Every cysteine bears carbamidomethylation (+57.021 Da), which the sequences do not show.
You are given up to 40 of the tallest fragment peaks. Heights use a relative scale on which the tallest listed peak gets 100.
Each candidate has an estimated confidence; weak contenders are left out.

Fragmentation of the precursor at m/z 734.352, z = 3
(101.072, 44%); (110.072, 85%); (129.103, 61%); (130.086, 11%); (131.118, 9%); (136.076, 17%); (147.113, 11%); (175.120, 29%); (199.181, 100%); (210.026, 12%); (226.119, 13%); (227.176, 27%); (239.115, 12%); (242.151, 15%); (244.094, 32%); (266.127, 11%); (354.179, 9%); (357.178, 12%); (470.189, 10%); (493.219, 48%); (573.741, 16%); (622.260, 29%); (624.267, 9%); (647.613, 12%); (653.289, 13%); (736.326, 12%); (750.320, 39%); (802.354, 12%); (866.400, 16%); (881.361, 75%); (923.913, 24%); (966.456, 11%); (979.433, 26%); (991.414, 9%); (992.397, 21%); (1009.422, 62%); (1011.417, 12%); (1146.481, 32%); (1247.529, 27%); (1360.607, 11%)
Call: LLQDKDQLTHQMQEGTCR
Estimated confidence: 99%
Chemical formula: C89H149N29O32S2; Intensity explained: 81%; Bonds covered: 13 of 17; Residues the ladder does not order: D6-Q7, G15-C17
Marked peaks: a2 at 199.18 | immonium H at 110.07 | y7 at 881.36 | y8 at 1009.42 | y4 at 493.22 | immonium Q at 101.07 | y6 at 750.32 | y9 at 1146.48 | int. QD at 244.09 | y1 at 175.12 | y5 at 622.26 | y10 at 1247.53 | b2 at 227.18 | y16-NH3 2+ at 979.43 | y15 2+ at 923.91 | y8-NH3 at 992.40 | y9 2+ at 573.74 | y14 2+ at 866.40 | int. LQ at 242.15 | int. LQD at 357.18 | y12-NH3 2+ at 736.33 | int. TH at 239.12 | y13 2+ at 802.35 | int. HQ at 266.13 | y11 at 1360.61 | y10 2+ at 624.27 | y8-H2O at 991.41

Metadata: Origin (species): Homo sapiens. Experimental condition: material: ejaculated spermatozoa. Digested with trypsin. Fragmentation was done with HCD.